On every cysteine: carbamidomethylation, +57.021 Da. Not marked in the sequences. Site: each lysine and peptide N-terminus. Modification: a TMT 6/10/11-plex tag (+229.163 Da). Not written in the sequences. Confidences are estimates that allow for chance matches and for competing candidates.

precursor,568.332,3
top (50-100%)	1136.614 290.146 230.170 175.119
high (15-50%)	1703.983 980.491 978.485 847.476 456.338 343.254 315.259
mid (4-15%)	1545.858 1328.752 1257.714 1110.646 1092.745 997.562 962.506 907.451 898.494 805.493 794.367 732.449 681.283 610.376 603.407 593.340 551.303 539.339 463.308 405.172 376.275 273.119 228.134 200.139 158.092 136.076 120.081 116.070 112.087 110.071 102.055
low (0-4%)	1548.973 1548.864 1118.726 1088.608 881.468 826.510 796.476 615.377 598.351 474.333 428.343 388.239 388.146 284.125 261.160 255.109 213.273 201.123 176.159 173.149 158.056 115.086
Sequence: TQRPADVIFATVR
Conf.: 99%
PTMs: only the fixed ones
Calculated mass: 1701.9729 Da
Cleavages seen: 7 of 12
Protein: DNA replication licensing factor MCM7 (MCM7, P33993)
Position in protein: 654-666
Organism: Homo sapiens
Precursor neutral mass: 1701.974 Da
Ion assignments:
  175.12 y1
  593.34 y5
  805.49 y7
  1088.61 y10
  615.38 b3
  898.49 b6
  997.56 b7
  1110.65 b8
  1257.71 b9
  1328.75 b10
  158.09 y1-NH3
  598.35 b3-NH3
  881.47 b6-NH3
  284.13 internal PAD
  112.09 imm. R-NH3
  120.08 imm. F
  230.17 cleaved tag

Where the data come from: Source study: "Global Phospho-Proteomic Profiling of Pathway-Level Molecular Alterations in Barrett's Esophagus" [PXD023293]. Sample: Homo sapiens. The proteins had been digested by trypsin. Instrument used: Q Exactive HF-X. Fragment peaks have been charge-reduced to 1+ wherever their charge could be determined.